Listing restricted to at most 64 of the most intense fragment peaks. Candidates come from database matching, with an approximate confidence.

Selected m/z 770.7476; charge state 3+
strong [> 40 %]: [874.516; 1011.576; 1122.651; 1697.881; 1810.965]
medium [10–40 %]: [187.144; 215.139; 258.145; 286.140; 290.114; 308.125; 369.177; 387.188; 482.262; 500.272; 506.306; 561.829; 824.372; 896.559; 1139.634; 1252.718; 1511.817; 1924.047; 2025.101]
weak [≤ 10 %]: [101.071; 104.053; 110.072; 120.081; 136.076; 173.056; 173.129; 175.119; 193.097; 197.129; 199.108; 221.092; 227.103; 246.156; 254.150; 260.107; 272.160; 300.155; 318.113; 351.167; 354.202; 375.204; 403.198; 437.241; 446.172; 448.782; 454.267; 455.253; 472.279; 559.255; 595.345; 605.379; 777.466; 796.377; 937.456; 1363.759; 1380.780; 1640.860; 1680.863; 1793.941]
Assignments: 175.119: y1, 246.156: y2, 506.306: y4, 605.379: y5, 777.466: y7, 874.516: y8, 1011.576: y9, 1139.634: y10, 1252.718: y11, 1380.780: y12, 1511.817: y13, 1640.860: y14, 1697.881: y15, 1810.965: y16, 1924.047: y17, 2025.101: y18, 173.056: b2, 286.140: b3, 387.188: b4, 500.272: b5, 1363.759: y12-NH3, 1680.863: y15-NH3, 1793.941: y16-NH3, 369.177: b4-H2O, 482.262: b5-H2O, 595.345: b6-H2O, 258.145: a3, 472.279: a5, 187.144: internal-IT-CO, 197.129: internal-IT-H2O, 199.108: internal-PT, 215.139: internal-IT, 254.150: internal-GIT-H2O, 260.107: internal-MQ, 272.160: internal-GIT, 300.155: internal-LGE, 318.113: internal-GEM, 446.172: internal-GEMQ, 101.071: Imm-Q, 104.053: Imm-M, 110.072: Imm-H, 120.081: Imm-F
Leading candidate: DGITLLGEMQIQHPTAVFIAR (99%)
Modifications: none
Calculated monoisotopic mass: 2309.2202 Da
Mass error: +0.3 ppm
Explained intensity: 77%
Bonds covered: 17 of 20
From protein: T-complex protein 1, zeta subunit, putative (Tb11.02.0750, Q386I7)
Organism: Trypanosoma brucei
Neutral mass: 2309.221 Da
Order not fixed by the main ion series: D1-G2, T15-A16, F18-I19

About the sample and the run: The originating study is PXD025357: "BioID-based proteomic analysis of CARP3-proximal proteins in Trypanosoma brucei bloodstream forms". Organism(s): Trypanosoma brucei. The sample: material: cells; time: bloodstream form. Digestion enzyme: trypsin. Acquisition instrument: Q Exactive. Processing: isotope clusters collapsed and converted to charge 1; other peaks left as measured.